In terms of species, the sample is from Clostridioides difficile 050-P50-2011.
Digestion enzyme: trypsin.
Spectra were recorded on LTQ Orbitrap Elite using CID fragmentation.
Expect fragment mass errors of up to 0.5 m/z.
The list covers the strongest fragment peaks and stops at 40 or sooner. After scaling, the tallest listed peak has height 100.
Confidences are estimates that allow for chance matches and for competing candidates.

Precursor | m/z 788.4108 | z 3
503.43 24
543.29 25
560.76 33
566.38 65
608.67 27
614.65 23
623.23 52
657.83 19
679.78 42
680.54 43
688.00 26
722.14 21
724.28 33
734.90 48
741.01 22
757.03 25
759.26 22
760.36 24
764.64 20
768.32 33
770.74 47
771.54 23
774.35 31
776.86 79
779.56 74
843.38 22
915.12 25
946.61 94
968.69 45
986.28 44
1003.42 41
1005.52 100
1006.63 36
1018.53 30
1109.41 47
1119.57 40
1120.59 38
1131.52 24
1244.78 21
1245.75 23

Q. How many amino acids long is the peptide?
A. 21 residues in total.

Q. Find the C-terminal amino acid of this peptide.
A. It is lysine (K).

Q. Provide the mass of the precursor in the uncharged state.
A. Computed: 2362.211 Da. Method: (m/z − 1.00728) × 3.

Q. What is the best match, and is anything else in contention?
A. IM(+15.99)NKISAEDIINPETGEVFVK
Match probability: 0.99
Lower-ranked matches: none in contention

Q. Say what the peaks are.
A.
* 779.56 = y7
* 1005.52 = y9 +PE
* 1119.57 = y10 +N
* 560.76 = y10^2
* 774.35 = b7
* 1018.53 = b9 +ED
* 1131.52 = b10 +I
* 566.38 = b10^2
* 1244.78 = b11 +I
* 623.23 = b11^2
* 679.78 = b12^2 +N
* 843.38 = b15^2 +PET
* 986.28 = b18^2 +GEV
* 1109.41 = b20^2 +FV
* 503.43 = y9^2 or b4
* 1006.63 = y9 M+1